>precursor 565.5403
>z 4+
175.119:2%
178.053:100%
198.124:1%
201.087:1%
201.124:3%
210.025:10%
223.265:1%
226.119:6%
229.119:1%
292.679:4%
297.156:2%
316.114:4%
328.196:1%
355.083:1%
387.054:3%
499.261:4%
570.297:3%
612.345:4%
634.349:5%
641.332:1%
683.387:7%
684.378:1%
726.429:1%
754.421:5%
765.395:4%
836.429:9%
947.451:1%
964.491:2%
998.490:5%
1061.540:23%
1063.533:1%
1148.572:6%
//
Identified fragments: 175.119: y1, 634.349: y5, 765.395: y6, 836.429: y7, 964.491: y8, 1061.540: y9, 1148.572: y10, 229.119: b2, 499.261: b4, 612.345: b5, 683.387: b6, 754.421: b7, 998.490: b9, 201.124: a2, 726.429: a7, 297.156: internal PQA, 316.114: internal AED
What it could be:
  IDRNLAAEDLSPQAMTETKR - 0.99
Mods: none
Intensity explained: 39%
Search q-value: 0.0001
Protein: Putative chaperonin Hsp60/Cpn60/TCP-1 (NVIE_014730, A0A060HGG3)
Precursor neutral mass: 2258.132 Da
Stretches of unproven order: I1-D2, R3-N4, E8-D9, T16-K19

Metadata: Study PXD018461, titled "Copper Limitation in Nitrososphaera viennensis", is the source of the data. The sample was obtained from Nitrososphaera viennensis EN76. Recorded for this sample: strain: EN76; material: cells; treatment: copper limitation (TETA chelator); time: 13 days; extract: TRIzol protein extract. The peptides come from proteins digested with trypsin. Acquisition was done on Q Exactive Plus. Note that fragments of known charge are reported as if singly charged.